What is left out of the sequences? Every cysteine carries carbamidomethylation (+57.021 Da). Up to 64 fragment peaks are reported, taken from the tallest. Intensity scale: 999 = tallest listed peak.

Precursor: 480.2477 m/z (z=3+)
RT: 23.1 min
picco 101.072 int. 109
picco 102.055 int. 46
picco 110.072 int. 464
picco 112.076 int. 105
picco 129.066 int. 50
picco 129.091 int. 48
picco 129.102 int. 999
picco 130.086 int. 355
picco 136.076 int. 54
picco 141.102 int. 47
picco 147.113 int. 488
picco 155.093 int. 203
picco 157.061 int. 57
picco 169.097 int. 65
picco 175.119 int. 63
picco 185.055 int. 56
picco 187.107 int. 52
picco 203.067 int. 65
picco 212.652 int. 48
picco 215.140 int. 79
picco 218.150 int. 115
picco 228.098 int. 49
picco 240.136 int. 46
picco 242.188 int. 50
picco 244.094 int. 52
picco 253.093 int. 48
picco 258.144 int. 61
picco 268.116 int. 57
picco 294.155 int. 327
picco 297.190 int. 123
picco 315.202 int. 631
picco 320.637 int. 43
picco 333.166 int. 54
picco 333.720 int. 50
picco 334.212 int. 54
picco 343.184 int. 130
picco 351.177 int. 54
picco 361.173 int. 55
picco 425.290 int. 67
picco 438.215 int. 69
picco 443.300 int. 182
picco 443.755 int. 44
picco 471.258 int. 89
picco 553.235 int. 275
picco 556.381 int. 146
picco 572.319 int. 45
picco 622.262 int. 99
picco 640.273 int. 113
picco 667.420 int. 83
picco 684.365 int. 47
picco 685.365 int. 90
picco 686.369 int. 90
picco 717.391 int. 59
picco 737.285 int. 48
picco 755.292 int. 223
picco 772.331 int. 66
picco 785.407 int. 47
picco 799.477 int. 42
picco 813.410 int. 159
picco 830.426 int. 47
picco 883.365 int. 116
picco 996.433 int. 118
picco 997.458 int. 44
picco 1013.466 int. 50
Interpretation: [+27.9949]-HKGSDSDQLKPAK
How sure: 0.85
Lower-ranked matches: HK[+27.9949]GSDSDQLKPAK, probability 0.05
Positional isomers that this scan does not fully resolve.
Elemental formula: C60H99N19O22
Mass error: +0.0 ppm
Protein: Electron transfer flavoprotein-ubiquinone oxidoreductase, mitochondrial (Etfdh, Q921G7)
Position in protein: 487-499
Protein's organism: Mus musculus
Precursor neutral mass: 1437.721 Da
Residues the ladder does not order: H1-K2
Identified fragments, taking the likeliest candidate: y1 = 147.113 | y2 = 218.150 | y3 = 315.202 | y4 = 443.300 | y5 = 556.381 | y7 = 799.477 | y8 2+ = 443.755 | b2 = 294.155 | b3 = 351.177 | b4 = 438.215 | b5 = 553.235 | b6 = 640.273 | b6 2+ = 320.637 | b7 = 755.292 | b8 = 883.365 | b9 = 996.433 | y1-H2O = 129.102 | y1-NH3 = 130.086 | y3-H2O = 297.190 | y6-NH3 = 667.420 | y6-NH3 2+ = 334.212 | b3-H2O = 333.166 | b5-H2O 2+ = 268.116 | b6-H2O = 622.262 | b7-H2O = 737.285 | int PA-CO = 141.102 | int PA = 169.097 | int SD-H2O = 185.055 | int SD = 203.067 | int LK = 242.188 | int DQ = 244.094 | imm Q = 101.072 | imm H = 110.072

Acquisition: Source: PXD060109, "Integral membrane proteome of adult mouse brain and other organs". The sample under study is from Mus musculus. For digestion, trypsin was used.